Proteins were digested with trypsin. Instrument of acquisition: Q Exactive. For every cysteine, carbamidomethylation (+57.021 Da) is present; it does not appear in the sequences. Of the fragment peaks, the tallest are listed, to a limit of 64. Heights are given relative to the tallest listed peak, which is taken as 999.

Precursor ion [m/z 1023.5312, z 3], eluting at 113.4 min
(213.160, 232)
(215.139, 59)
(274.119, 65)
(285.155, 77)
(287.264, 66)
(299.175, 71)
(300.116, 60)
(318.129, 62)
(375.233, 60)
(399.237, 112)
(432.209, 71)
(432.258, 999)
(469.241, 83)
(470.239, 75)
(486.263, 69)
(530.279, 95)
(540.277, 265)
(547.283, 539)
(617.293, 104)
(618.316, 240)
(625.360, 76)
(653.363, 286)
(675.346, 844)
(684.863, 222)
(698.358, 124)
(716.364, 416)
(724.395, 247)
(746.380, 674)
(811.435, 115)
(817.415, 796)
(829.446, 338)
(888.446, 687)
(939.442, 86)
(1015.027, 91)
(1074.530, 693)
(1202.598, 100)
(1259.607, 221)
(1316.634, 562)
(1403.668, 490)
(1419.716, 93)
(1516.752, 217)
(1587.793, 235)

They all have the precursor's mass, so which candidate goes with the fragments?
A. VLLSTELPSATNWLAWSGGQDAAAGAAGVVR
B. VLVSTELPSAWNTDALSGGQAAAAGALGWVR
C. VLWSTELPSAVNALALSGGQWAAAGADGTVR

Candidate C: VLWSTELPSAVNALALSGGQWAAAGADGTVR. b and y ion matches: 1 for A, 1 for B and 20 for C.

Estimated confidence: very strong
Fragment annotation: y3 375.23, y4 432.26, y5 547.28, y6 618.32, y7 675.35, y8 746.38, y9 817.42, y10 888.45, y11 1074.53, y12 1202.60, y13 1259.61, y14 1316.63, y15 1403.67, y16 1516.75, y17 1587.79, b2 213.16, b3 399.24, b4 486.26, b6 716.36, b7 829.45, y29-H2O^2 1419.72, b6-H2O 698.36, b7-H2O 811.44, int. WS 274.12, int. AVN 285.16, int. STE 318.13, int. PSAVN 469.24, int. PSAVNA 540.28